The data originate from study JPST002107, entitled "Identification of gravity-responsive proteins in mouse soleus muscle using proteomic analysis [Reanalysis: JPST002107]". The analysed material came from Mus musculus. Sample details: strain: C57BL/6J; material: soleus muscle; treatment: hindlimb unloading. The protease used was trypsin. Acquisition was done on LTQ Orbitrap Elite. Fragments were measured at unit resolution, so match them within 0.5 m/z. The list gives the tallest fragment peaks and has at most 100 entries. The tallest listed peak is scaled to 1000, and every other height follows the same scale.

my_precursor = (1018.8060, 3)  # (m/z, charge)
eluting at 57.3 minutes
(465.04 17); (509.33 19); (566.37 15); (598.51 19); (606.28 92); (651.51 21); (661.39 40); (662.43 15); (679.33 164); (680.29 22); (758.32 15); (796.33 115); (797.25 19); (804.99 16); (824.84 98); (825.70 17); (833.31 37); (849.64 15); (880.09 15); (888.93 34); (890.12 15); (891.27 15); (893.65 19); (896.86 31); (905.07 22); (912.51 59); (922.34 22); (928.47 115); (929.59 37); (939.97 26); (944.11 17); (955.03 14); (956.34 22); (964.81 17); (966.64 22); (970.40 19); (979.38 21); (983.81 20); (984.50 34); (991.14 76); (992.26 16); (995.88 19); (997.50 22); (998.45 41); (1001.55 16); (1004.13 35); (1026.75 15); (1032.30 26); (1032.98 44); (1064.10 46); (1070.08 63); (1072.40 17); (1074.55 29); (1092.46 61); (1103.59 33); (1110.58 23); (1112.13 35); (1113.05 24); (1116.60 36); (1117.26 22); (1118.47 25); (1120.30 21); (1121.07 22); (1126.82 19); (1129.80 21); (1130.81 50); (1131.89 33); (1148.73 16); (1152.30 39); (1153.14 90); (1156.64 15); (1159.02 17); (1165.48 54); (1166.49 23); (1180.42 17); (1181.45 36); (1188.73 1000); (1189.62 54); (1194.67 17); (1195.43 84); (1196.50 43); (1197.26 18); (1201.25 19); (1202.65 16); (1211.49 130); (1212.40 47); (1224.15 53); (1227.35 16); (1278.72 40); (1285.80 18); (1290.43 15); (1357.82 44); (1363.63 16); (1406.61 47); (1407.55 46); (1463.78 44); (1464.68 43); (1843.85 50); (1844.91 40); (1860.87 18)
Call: GLP[Oxidation]GPP[Oxidation]GAPGP[Oxidation]QGFQGPPGEPGEP[Oxidation]GGSGPMGPR [0.30]; or GLP[Oxidation]GPP[Oxidation]GAPGP[Oxidation]QGFQGPPGEP[Oxidation]GEPGGSGPMGPR [0.05]
Measured neutral mass: 3053.396 Da
Annotation, assuming the first: y13^2 = 606.28; b8-H2O = 661.39; b8-H2O 13C = 662.43; b8 = 679.33; b8 13C = 680.29; y17^2 = 796.33; y18^2 = 824.84; b10 = 833.31; y19^2 = 888.93; y10 = 928.47; y10 13C = 929.59; b23^2 = 1064.10; b12 = 1074.55; y25^2 = 1188.73; y13 = 1211.49; y13 13C = 1212.40; y26^2 = 1224.15; b14 = 1278.72; y29^2 = 1357.82; b15 = 1406.61; b15 13C = 1407.55; b16 = 1463.78; b16 13C = 1464.68; b20 = 1843.85; b20 13C = 1844.91